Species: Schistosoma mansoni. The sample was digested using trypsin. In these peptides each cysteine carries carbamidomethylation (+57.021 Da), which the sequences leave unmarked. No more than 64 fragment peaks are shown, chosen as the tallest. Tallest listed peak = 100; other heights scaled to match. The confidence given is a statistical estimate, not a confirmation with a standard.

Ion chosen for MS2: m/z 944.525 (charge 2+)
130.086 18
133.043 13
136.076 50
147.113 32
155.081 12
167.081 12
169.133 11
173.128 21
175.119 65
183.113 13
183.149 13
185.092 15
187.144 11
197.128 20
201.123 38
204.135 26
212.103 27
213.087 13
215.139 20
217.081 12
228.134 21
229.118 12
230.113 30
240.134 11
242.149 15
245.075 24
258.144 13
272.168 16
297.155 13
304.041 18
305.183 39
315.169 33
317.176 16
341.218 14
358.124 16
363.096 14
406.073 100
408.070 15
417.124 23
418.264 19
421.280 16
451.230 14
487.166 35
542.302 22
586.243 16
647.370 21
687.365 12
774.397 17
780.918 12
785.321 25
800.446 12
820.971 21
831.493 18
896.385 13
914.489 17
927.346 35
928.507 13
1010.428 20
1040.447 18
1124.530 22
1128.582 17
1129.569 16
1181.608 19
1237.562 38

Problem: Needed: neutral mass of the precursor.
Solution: 1887.035 Da = 2 × (m/z − 1.00728).

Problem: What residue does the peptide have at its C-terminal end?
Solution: Residue: lysine (K).

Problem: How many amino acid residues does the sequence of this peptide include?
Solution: 17 residues in total.

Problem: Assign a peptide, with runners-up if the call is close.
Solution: KTQSELLQEALTQITGK - 98%

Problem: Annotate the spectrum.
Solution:
147.113,y1
204.135,y2
305.183,y3
418.264,y4
647.370,y6
831.493,y8
687.365,b6
800.446,b7
928.507,b8
1128.582,b10
130.086,y1-17

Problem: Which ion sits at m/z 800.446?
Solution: m/z 800.446 is b7: the first 7 residues (KTQSELL), charge 1+.